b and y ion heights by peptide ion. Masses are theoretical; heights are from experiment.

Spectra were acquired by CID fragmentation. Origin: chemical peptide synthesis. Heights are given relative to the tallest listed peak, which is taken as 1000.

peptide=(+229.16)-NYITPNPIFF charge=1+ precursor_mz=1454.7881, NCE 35
(721.408,1000) b4,
(1289.709,900) b9,
(1142.641,660) b8,
(932.504,640) b6,
(620.361,420) b3,
(507.276,220) b2,
(734.387,120) y6,
(1029.557,90) b7,
(835.435,80) y7,
(523.292,40) y4,
(1111.582,30) y9,
(818.461,10) b5

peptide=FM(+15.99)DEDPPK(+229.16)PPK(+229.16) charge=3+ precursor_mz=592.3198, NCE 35
(561.376,1000) y6²⁺,
(603.289,250) b8²⁺,
(570.381,220) y3,
(654.208,210) b5,
(740.924,150) y9²⁺,
(512.850,60) y5²⁺,
(618.889,60) y7²⁺,
(285.694,40) y3²⁺,
(539.181,40) b4,
(295.111,30) b2,
(376.276,30) y1,
(473.328,30) y2,
(410.138,20) b3,
(464.323,20) y4²⁺,
(651.815,20) b9²⁺,
(683.411,20) y8²⁺

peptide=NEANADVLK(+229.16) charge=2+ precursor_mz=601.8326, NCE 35
(489.360,1000) y2,
(376.276,770) y1,
(703.455,410) y4,
(714.305,330) b7,
(588.428,250) y3,
(888.535,250) y6,
(500.210,240) b5,
(827.389,240) b8,
(774.492,210) y5,
(959.572,160) y7,
(244.093,130) b2,
(315.130,120) b3,
(429.173,120) b4,
(615.237,90) b6,
(480.290,80) y7²⁺,
(544.811,50) y8²⁺,
(444.771,10) y6²⁺

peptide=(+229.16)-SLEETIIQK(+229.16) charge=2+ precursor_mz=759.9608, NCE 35
(617.418,1000) y3,
(902.503,820) b6,
(1015.587,740) b7,
(504.334,710) y2,
(559.329,700) b3,
(688.371,650) b4,
(831.550,650) y5,
(789.419,640) b5,
(960.593,630) y6,
(376.276,560) y1,
(730.502,400) y4,
(1089.635,400) y7,
(1143.646,360) b8,
(1202.719,290) y8,
(317.202,260) b1,
(430.286,230) b2,
(601.863,10) y8²⁺

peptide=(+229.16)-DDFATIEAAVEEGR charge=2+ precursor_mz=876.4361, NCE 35
(1292.648,1000) y12,
(460.224,980) b2,
(731.368,550) y7,
(1021.504,540) b7,
(1074.543,380) y10,
(779.377,350) b5,
(1145.580,350) y11,
(860.411,340) y8,
(678.330,330) b4,
(1262.647,310) b10,
(607.292,290) b3,
(1092.541,290) b8,
(1163.578,290) b9,
(1391.689,280) b11,
(973.495,250) y9,
(345.197,240) b1,
(1407.675,210) y13,
(361.183,200) y3,
(660.331,190) y6,
(892.461,160) b6,
(1520.732,160) b12,
(589.294,80) y5,
(490.226,60) y4,
(537.775,40) y10²⁺,
(1577.753,40) b13,
(573.293,20) y11²⁺,
(704.341,20) y13²⁺